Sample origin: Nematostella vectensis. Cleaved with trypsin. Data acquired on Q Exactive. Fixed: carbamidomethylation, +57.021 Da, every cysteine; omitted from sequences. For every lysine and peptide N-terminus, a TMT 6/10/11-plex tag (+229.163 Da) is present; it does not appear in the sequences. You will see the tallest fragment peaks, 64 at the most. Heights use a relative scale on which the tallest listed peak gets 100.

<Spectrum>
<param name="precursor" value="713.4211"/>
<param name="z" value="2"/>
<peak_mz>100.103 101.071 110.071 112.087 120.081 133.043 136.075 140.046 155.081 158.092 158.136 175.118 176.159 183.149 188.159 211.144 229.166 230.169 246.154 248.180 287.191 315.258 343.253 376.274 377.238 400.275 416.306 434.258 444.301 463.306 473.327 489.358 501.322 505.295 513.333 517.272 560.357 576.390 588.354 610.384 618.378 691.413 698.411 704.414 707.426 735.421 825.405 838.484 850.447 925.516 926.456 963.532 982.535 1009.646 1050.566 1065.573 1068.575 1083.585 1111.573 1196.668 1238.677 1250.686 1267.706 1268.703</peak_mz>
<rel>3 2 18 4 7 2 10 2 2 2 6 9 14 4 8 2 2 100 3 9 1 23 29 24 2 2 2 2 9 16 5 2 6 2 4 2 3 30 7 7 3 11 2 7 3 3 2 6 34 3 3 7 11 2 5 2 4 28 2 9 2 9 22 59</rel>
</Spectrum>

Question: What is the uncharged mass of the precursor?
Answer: In daltons, 1424.828, from (m/z − 1.00728) × 2.

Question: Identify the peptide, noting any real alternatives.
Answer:
* ITGSFDLSK 0.99

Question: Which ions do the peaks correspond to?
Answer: {"120.081": "immonium F", "230.169": "whole tag", "315.258": "a_1", "343.253": "b_1", "376.274": "y_1", "416.306": "a_2", "444.301": "b_2", "463.306": "y_2", "473.327": "a_3", "501.322": "b_3", "560.357": "a_4", "576.390": "y_3", "588.354": "b_4", "691.413": "y_4", "704.414": "precursor-18(2+)", "707.426": "a_5", "735.421": "b_5", "838.484": "y_5", "850.447": "b_6", "925.516": "y_6", "963.532": "b_7", "982.535": "y_7", "1050.566": "b_8", "1065.573": "y_8-18", "1083.585": "y_8"}

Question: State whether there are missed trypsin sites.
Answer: Zero.

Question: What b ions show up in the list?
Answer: b1, b2, b3, b4, b5, b6, b7 and b8.